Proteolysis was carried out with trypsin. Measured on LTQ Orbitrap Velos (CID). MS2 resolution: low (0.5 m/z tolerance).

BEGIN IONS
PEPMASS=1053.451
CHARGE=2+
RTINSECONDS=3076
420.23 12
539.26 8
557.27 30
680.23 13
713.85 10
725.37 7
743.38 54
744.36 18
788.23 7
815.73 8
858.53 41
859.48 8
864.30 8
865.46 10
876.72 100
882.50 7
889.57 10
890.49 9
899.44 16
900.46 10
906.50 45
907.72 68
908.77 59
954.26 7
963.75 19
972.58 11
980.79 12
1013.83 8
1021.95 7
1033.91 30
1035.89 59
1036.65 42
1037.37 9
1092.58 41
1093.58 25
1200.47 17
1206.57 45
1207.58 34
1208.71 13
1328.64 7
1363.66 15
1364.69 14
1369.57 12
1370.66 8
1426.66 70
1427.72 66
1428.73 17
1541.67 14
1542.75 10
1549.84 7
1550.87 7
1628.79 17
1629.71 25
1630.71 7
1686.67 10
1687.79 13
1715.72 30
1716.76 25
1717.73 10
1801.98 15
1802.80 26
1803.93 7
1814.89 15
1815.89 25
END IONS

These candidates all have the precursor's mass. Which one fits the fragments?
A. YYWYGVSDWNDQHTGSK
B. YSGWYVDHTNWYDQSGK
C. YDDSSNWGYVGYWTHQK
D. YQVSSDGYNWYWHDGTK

Final answer: D, YQVSSDGYNWYWHDGTK. Series b and y, matched ions: 4 for A, 6 for B, 1 for C and 23 for D.

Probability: 99%
Annotation:
* 420.23 = y_4
* 557.27 = y_5
* 743.38 = y_6
* 906.50 = y_7
* 1092.58 = y_8
* 1206.57 = y_9
* 1369.57 = y_10
* 1426.66 = y_11
* 713.85 = y_11 2+
* 1541.67 = y_12
* 1628.79 = y_13
* 1715.72 = y_14
* 858.53 = y_14 2+
* 1814.89 = y_15
* 907.72 = y_15 2+
* 680.23 = b_6
* 900.46 = b_8
* 1200.47 = b_10
* 1363.66 = b_11
* 1549.84 = b_12
* 1686.67 = b_13
* 539.26 = y_5-H2O
* 725.37 = y_6-H2O
* 882.50 = b_8-H2O
* 744.36 = y_6 M+1
* 1093.58 = y_8 M+1
* 1207.58 = y_9 M+1
* 1364.69 = b_11 M+1
* 1370.66 = y_10 M+1
* 1427.72 = y_11 M+1
* 1542.75 = y_12 M+1
* 1550.87 = b_12 M+1
* 1687.79 = b_13 M+1
* 1716.76 = y_14 M+1